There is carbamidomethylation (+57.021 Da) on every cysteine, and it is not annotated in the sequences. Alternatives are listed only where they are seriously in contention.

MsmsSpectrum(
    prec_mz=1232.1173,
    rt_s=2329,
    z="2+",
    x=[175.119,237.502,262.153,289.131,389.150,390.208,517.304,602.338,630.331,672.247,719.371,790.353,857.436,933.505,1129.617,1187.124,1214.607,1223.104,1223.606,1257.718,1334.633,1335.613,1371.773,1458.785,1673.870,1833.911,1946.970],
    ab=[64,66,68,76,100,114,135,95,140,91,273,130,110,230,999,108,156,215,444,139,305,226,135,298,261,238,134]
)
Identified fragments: 175.119: y1 | 262.153: y2 | 289.131: b2 | 389.150: int CEV | 390.208: y3 | 602.338: a5 | 630.331: b5 | 719.371: y6 | 790.353: b6 | 933.505: y8 | 1129.617: y10 | 1223.104: p-H2O(2+) | 1223.606: p-NH3(2+) | 1257.718: y11 | 1334.633: b11 | 1371.773: y12 | 1458.785: y13 | 1673.870: y15 | 1833.911: y16 | 1946.970: y17
Possible sequences:
1. KCEVLCSQSNKPVTLTVEQSR (confidence 0.99)
Modifications: only the fixed ones; Chemical formula: C101H175N31O36S2; Monoisotopic mass: 2462.2257 Da; Backbone bonds with an ion: 13 of 20; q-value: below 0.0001; Measured neutral mass: 2462.220 Da; Order taken from the database: K1-C2, E3-V4, S7-Q8, P12-V13, T14-L15, T16-E18

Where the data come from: Sampled organism(s): Homo sapiens. The sample: material: retinal pigment epithelium, organelle-enriched fraction; clinical group: early AMD (Minnesota Grading System stage 2). Digestion of the proteins employed trypsin. MS instrument: Orbitrap Fusion Lumos.